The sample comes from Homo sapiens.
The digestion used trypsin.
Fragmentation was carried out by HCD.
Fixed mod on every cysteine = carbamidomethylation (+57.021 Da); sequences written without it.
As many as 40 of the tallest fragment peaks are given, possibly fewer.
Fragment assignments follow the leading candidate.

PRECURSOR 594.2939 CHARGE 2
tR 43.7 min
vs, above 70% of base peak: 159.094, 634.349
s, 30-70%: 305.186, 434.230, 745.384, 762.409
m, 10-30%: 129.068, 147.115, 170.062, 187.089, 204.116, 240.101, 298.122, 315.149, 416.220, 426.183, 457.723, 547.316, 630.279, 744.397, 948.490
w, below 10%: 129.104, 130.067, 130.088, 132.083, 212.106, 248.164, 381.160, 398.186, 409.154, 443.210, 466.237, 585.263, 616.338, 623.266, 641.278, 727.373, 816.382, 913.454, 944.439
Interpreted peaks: 147.115 (y1 +K), 248.164 (y2 +T), 305.186 (y3 +G), 434.230 (y4 +E), 547.316 (y5 +I), 634.349 (y6 +S), 762.409 (y7 +Q), 948.490 (y8 +W), 240.101 (b2 +(-17.03)-QQ), 426.183 (b3 +W), 641.278 (b5 +QS), 129.104 (y1-18), 130.088 (y1-17), 416.220 (y4-18), 616.338 (y6-18), 744.397 (y7-18), 745.384 (y7-17), 466.237 (y8-17(2+)), 409.154 (b3-17), 623.266 (b5-18), 212.106 (a2), 398.186 (a3), 315.149 (internal QW), 443.210 (internal QWQ), 159.094 (immonium W)
Best match: (-17.03)-QQWQSIEGTK
How sure: secure, 99%
Alternative assignments: none
Cleavages seen: 8 of 9; Protein: Paired immunoglobulin-like type 2 receptor alpha (PILRA, Q9UKJ1); Protein positions: 137-146; Protein's organism: Homo sapiens; Observed mass: 1186.573 Da